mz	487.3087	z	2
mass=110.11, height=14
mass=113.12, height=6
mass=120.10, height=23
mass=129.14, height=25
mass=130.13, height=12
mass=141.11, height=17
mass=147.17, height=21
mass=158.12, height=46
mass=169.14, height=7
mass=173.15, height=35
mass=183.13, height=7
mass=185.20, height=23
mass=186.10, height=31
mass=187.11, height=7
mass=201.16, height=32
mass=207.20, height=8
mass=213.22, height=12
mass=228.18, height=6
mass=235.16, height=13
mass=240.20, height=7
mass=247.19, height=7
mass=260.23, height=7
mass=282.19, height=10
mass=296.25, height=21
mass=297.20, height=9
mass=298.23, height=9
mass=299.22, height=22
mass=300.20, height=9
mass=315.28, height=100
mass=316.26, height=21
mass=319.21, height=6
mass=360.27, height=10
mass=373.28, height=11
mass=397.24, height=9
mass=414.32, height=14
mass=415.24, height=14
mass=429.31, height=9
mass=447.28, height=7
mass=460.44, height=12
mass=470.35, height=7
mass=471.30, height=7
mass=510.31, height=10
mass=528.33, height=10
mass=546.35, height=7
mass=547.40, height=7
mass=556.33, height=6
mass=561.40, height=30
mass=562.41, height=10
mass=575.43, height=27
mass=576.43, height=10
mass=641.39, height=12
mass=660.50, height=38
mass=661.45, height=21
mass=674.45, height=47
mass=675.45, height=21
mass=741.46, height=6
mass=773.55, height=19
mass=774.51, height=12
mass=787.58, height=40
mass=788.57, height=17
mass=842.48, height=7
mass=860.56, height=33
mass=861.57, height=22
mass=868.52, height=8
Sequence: ISIVFVPAK (0.99)
Elemental formula: C48H80N10O11
Calculated monoisotopic mass: 972.6008 Da
Precursor error: +2.1 ppm
Explained intensity: 45%
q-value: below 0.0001
Protein's organism: Nitrosopumilus maritimus
Precursor neutral mass: 972.603 Da
Explained peaks:
120.10  imm F
129.14  y1-H2O
147.17  y1
173.15  a2
183.13  b2-H2O
201.16  b2
296.25  b3-H2O
298.23  y3-NH3
315.28  y3
414.32  y4
561.40  y5
562.41  y5 iso1
641.39  b6-H2O
660.50  y6
661.45  y6 iso1
773.55  y7
774.51  y7 iso1
842.48  y8-H2O
860.56  y8
861.57  y8 iso1

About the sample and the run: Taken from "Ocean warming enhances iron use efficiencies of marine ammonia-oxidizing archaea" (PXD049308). Species sampled: Nitrosopumilus maritimus SCM1. Recorded for this sample: strain: SCM1; material: whole cells; medium: trace metal clean medium with 1 mM ammonia. The digestion used trypsin. Instrument for these spectra: Orbitrap Fusion. MS2 resolution: low (0.5 m/z tolerance).